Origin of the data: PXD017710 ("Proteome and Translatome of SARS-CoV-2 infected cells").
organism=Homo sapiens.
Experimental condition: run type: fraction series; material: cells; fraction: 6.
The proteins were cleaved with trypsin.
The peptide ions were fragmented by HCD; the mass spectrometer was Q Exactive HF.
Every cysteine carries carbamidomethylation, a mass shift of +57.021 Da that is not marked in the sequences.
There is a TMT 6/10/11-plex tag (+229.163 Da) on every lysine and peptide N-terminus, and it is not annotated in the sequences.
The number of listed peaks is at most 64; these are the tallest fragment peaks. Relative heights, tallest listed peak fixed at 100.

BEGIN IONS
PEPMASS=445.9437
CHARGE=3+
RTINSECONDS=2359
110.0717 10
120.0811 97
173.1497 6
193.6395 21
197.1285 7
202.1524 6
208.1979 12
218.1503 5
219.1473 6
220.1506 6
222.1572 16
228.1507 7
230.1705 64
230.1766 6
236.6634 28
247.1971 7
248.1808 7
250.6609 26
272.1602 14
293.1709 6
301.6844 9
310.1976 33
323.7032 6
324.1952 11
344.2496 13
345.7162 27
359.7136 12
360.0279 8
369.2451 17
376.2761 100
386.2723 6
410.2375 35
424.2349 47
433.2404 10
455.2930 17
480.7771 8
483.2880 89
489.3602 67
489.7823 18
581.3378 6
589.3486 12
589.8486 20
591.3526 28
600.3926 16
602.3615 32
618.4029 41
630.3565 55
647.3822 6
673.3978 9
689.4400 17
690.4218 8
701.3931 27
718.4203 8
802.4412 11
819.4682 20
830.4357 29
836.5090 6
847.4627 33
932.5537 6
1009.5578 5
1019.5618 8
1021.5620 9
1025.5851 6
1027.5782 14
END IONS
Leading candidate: RNFAELK
Conf.: 0.99
Mods: only the fixed ones
Molecular formula: C55[13C]8H104N14[15N]2O15
Calculated mass: 1334.8076 Da
Error: +1.2 ppm
Intensity explained: 62%
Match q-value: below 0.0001
Species: Homo sapiens
Order not shown by the fragments: none
Explained peaks:
m/z 120.08: imm. F
m/z 193.64: b(1)++
m/z 230.17: tag ion
m/z 250.66: b(2)++
m/z 324.20: b(3)++
m/z 359.71: b(4)++
m/z 376.28: y(1)
m/z 386.27: b(1)
m/z 424.23: b(5)++
m/z 480.78: b(6)++
m/z 483.29: b(2)-NH3
m/z 489.36: y(2)
m/z 600.39: y(3)-H2O
m/z 618.40: y(3)
m/z 630.36: b(3)-NH3
m/z 647.38: b(3)
m/z 689.44: y(4)
m/z 690.42: a(4)
m/z 701.39: b(4)-NH3
m/z 718.42: b(4)
m/z 819.47: a(5)
m/z 830.44: b(5)-NH3
m/z 836.51: y(5)
m/z 847.46: b(5)